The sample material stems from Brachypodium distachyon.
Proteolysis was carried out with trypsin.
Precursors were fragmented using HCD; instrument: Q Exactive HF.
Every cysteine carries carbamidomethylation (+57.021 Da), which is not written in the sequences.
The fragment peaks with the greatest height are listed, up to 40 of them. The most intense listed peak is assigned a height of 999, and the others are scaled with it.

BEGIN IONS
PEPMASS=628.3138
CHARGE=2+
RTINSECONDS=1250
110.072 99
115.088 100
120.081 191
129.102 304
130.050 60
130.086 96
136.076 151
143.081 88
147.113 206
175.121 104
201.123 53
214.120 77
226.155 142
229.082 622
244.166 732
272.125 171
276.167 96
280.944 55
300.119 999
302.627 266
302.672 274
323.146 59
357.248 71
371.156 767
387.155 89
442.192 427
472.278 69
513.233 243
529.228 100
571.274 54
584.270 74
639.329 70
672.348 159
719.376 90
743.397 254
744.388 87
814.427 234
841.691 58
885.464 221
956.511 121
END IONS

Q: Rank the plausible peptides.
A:
1. (+42.01)-GEAAAAAAEDIPK (confidence 99%)

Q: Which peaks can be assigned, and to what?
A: 115.088 internal-AA-28, 129.102 y1-18, 130.086 y1-17, 143.081 internal-AA, 147.113 y1, 214.120 internal-AAA, 226.155 y2-18, 229.082 b2, 244.166 y2, 272.125 a3, 300.119 b3, 357.248 y3, 371.156 b4, 387.155 internal-AAED, 442.192 b5, 472.278 y4, 513.233 b6, 584.270 b7, 672.348 y6, 743.397 y7, 814.427 y8, 885.464 y9, 956.511 y10

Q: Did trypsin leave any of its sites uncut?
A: No missed cleavages.

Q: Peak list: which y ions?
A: y1, y2, y3, y4, y6, y7, y8, y9 and y10.

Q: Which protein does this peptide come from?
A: carotenoid 9,10-dioxygenase (BRADI_4g00330v3, A0A2K2CJP5), residues 2 to 14.